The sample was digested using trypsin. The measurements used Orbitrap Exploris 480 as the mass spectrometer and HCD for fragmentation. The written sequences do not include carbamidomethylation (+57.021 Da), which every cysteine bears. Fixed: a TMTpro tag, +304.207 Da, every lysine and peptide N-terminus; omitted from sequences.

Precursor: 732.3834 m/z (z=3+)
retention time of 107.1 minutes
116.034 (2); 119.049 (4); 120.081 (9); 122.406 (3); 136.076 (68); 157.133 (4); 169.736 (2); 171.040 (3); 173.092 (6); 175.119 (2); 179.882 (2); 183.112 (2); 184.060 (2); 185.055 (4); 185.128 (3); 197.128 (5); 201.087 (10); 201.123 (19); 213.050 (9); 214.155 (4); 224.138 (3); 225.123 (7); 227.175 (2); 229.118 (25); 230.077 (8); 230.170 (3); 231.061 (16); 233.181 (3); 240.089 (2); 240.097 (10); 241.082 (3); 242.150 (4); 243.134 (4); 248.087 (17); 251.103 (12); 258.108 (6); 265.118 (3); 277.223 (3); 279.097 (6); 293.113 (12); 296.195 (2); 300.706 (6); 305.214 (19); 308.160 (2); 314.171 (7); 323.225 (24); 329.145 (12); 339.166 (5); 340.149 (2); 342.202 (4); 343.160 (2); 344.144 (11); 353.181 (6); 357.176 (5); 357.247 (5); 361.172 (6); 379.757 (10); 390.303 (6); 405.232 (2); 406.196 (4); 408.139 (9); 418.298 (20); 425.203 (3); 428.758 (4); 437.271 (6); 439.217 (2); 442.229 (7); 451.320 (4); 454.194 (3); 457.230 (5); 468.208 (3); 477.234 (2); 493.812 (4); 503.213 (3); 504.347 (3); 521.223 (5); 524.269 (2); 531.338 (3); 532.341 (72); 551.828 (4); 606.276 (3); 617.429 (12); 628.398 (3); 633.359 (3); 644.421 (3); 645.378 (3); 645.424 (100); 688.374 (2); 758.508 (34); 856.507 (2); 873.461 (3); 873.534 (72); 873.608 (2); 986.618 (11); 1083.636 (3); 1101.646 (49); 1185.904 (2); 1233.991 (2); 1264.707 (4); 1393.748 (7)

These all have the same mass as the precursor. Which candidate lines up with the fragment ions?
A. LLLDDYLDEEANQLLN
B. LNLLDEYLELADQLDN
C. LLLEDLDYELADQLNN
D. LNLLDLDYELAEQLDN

Selected: D, LNLLDLDYELAEQLDN. b and y ion matches: 1 for A, 7 for B, 1 for C and 11 for D.

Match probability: 0.99
Explained peaks: 116.034 = y1-NH3, 136.076 = Imm-Y, 157.133 = internal LA-CO, 173.092 = internal AE-CO, 185.128 = internal LA, 201.087 = internal AE, 201.123 = internal LD-CO, 214.155 = internal QL-CO, 225.123 = internal EL-H2O, 227.175 = internal LL, 229.118 = internal LD, 230.077 = y2-H2O, 231.061 = y2-NH3, 240.097 = internal EQ-H2O, 242.150 = internal QL, 243.134 = internal EL, 248.087 = y2, 251.103 = internal DY-CO, 258.108 = internal EQ, 265.118 = internal YE-CO, 279.097 = internal DY, 293.113 = internal YE, 305.214 = cleaved tag, 314.171 = internal ELA, 329.145 = internal AEQ, 342.202 = internal LLD, 343.160 = y3-H2O, 344.144 = y3-NH3, 357.176 = internal QLD, 361.172 = y3, 390.303 = a1, 406.196 = internal YEL, 408.139 = internal DYE, 418.298 = b1, 442.229 = internal LAEQ, 457.230 = internal LDLD, 477.234 = internal YELA, 504.347 = a2, 521.223 = internal LDYE, 532.341 = b2, 617.429 = a3, 628.398 = b3-NH3, 645.424 = b3, 758.508 = b4, 856.507 = b5-NH3, 873.534 = b5, 986.618 = b6, 1083.636 = b7-H2O, 1101.646 = b7, 1264.707 = b8, 1393.748 = b9